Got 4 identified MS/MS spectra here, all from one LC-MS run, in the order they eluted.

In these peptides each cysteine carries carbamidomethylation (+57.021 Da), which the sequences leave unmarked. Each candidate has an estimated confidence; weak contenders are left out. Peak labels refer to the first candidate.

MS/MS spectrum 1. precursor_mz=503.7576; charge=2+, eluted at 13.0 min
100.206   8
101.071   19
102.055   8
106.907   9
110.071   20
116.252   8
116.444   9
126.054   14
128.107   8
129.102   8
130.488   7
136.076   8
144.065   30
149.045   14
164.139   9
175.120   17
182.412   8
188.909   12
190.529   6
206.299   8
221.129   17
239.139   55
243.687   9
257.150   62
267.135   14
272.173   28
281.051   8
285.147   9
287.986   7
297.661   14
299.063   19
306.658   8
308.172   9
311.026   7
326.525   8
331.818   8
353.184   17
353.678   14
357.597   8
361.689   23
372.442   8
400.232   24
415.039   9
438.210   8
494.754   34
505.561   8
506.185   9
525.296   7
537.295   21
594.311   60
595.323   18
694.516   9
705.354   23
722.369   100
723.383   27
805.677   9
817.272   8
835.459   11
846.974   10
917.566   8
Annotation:
101.071 imm Q
102.055 imm E
110.071 imm H
144.065 a1
175.120 y1
257.150 a2
267.135 b2-H2O
272.173 y2
285.147 b2
297.661 y5 2+
361.689 y6 2+
400.232 y3
494.754 p-H2O 2+
537.295 y4
594.311 y5
705.354 y6-NH3
722.369 y6
835.459 y7
ID: [Acetyl]-EIQGHQPR, 99%
Neutral mass: 1005.501 Da; Residues whose order the peaks leave open: none

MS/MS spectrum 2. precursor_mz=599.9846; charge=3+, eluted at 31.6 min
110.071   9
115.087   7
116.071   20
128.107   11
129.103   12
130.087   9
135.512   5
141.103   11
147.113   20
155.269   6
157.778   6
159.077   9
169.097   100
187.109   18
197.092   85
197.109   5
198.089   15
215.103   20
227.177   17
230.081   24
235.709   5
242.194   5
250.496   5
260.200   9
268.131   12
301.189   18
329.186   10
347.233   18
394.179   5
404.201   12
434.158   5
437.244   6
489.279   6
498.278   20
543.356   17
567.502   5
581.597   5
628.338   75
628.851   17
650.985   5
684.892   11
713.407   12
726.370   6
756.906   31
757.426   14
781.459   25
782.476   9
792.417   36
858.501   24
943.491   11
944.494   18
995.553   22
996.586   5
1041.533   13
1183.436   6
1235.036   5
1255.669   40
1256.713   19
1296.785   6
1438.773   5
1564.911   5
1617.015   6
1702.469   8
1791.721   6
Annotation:
110.071 imm H
116.071 a1
129.103 y1-H2O
130.087 y1-NH3
147.113 y1
159.077 internal-AS
187.109 a2
197.092 b2-H2O
215.103 b2
260.200 y2
268.131 b3-H2O
347.233 y3
489.279 y9-H2O 2+
498.278 y9 2+
543.356 y5
628.338 y11 2+
684.892 y12 2+
726.370 b14 2+
756.906 y14 2+
792.417 y15 2+
858.501 y8
995.553 y9
1255.669 y11
ID: [Acetyl]-TAASGIPYHSEVPVSLK, 99%
Neutral mass: 1796.932 Da; Residues whose order the peaks leave open: T1-A2, S4-G5, P7-Y8, S10-V12, P13-V14

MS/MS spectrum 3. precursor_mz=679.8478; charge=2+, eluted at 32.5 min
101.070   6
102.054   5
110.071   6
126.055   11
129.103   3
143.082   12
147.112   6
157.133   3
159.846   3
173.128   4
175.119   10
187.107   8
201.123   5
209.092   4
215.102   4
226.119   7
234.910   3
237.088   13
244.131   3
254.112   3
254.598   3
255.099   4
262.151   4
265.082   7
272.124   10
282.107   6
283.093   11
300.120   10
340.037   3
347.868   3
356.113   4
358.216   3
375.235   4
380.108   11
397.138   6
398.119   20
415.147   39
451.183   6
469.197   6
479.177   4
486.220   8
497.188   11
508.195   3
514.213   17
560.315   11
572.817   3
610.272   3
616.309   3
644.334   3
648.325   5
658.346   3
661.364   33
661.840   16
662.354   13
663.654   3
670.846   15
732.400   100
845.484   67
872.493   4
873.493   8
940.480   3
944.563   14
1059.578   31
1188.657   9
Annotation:
101.070 imm Q
102.054 imm E
143.082 a1
173.128 internal-LS-CO
175.119 y1
187.107 internal-DV-CO
201.123 internal-LS
215.102 internal-DV
226.119 internal-ATA-H2O
244.131 internal-ATA
262.151 y2
272.124 a2
282.107 b2-H2O
283.093 b2-NH3
300.120 b2
375.235 y3
397.138 b3-H2O
398.119 b3-NH3
415.147 b3
486.220 a4
497.188 b4-NH3
514.213 b4
560.315 y5
610.272 b5-NH3
644.334 y6-NH3
661.364 y6
670.846 p-H2O 2+
732.400 y7
845.484 y8
1059.578 y10
ID: [Acetyl]-QEDVIATANLSR, 99%
Neutral mass: 1357.681 Da; Residues whose order the peaks leave open: Q1-E2, A8-N9

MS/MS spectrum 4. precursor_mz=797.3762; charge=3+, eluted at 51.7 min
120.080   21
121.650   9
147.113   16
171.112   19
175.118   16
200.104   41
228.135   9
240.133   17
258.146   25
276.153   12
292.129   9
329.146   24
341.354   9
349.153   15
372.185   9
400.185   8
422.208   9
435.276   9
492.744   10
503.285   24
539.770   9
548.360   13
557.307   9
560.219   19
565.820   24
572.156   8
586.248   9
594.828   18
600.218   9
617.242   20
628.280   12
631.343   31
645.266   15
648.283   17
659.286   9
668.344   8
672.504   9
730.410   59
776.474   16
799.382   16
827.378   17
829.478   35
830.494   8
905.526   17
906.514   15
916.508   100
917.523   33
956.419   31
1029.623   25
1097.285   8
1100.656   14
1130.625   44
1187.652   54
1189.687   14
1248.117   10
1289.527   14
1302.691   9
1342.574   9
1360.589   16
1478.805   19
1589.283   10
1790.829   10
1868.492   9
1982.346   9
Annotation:
147.113 y1
200.104 b2
228.135 internal-VQ
258.146 y2-H2O
276.153 y2
329.146 b3
400.185 b4
503.285 y4
560.219 b5
600.218 b6-NH3
617.242 b6
631.343 y5
730.410 y6
799.382 a8
827.378 b8
829.478 y7
916.508 y8
956.419 b9
1187.652 y11
1289.527 b12
1302.691 y12
ID: AQEACGPLEMDSALSVVQNLEK isolated at M+1, 90%
Neutral mass: 2389.107 Da (M+1 peak); Residues whose order the peaks leave open: A1-Q2, P7-L8, A13-L14, N19-L20

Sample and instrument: The specimen is from Homo sapiens. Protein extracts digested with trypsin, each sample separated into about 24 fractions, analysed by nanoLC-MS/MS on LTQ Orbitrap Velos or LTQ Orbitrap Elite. Digestion of the proteins employed trypsin. Fragmentation was done with HCD.